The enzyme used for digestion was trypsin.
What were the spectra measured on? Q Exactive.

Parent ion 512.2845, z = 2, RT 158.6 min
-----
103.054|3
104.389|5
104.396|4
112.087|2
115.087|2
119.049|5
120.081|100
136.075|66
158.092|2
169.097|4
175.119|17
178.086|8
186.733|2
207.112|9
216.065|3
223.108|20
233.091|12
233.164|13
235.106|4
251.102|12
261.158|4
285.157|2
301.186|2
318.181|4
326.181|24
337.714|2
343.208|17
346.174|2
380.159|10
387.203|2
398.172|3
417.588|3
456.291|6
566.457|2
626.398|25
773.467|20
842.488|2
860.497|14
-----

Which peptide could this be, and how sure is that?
{"YSFIGLPAR": 0.99}

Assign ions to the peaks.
{"112.087": "imm. R-NH3", "120.081": "imm. F", "136.075": "imm. Y", "158.092": "y1-NH3", "169.097": "internal-PA", "175.119": "y1", "207.112": "internal-SF-CO", "223.108": "a2", "233.091": "b2-H2O", "233.164": "internal-FI-CO", "235.106": "internal-SF", "251.102": "b2", "261.158": "internal-FI", "318.181": "internal-FIG", "326.181": "y3-NH3", "343.208": "y3", "380.159": "b3-H2O", "398.172": "b3", "456.291": "y4", "626.398": "y6", "773.467": "y7", "842.488": "y8-H2O", "860.497": "y8"}

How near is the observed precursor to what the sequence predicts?
Expected m/z 512.2847; deviation -0.5 ppm.

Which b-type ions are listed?
b2 and b3.

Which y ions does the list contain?
y1, y3, y4, y6, y7 and y8.